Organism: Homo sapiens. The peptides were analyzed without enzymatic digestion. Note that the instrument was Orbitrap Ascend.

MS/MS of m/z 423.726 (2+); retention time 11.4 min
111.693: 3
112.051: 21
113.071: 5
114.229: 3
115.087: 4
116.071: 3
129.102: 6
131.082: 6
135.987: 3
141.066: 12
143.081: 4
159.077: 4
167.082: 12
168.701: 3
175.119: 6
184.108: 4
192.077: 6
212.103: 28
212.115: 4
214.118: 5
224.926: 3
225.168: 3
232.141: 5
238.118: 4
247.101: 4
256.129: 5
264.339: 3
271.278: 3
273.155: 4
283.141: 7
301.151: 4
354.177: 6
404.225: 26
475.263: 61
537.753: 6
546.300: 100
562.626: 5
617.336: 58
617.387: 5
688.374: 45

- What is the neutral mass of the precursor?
  The calculation (m/z − 1.00728) × 2 returns 845.437 Da.

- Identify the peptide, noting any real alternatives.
  GTAAAAATGR, secure, 99%

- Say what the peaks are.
  175.12 is y1; 232.14 is y2; 404.23 is y4; 475.26 is y5; 546.30 is y6; 617.34 is y7; 688.37 is y8; 159.08 is b2; 301.15 is b4; 141.07 is b2-H2O; 212.10 is b3-H2O; 283.14 is b4-H2O; 354.18 is b5-H2O; 131.08 is a2; 273.16 is a4; 115.09 is internal-AA-CO; 143.08 is internal-AA; 214.12 is internal-AAA